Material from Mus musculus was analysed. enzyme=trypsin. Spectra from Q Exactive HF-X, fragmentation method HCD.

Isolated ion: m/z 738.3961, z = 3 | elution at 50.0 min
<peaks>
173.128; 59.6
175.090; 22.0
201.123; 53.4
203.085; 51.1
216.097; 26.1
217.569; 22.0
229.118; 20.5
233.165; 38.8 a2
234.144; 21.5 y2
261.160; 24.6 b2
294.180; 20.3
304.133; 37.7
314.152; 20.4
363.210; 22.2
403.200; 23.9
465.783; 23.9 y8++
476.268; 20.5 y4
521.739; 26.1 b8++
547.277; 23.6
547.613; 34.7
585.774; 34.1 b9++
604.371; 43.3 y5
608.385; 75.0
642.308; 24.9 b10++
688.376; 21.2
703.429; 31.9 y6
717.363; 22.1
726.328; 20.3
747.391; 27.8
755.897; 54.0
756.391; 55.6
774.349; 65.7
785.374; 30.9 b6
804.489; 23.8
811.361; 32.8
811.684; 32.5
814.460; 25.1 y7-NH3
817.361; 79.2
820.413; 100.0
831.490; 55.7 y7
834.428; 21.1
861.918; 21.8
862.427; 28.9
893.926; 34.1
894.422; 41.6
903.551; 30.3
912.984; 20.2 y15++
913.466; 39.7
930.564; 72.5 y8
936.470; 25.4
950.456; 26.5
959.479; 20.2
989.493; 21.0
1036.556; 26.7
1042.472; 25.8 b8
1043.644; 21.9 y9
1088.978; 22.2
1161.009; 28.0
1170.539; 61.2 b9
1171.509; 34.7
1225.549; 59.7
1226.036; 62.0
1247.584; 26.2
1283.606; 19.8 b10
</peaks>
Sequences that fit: {"FLQHMQQEQIVQVKELSK": "99%"}
PTMs: none
From protein: Eukaryotic translation initiation factor 2D (Eif2d, Q61211)
Location: 307-324
Organism: Mus musculus
Residues whose order the peaks leave open: F1-L2, H4-Q6, Q7-E8, E15-L16, S17-K18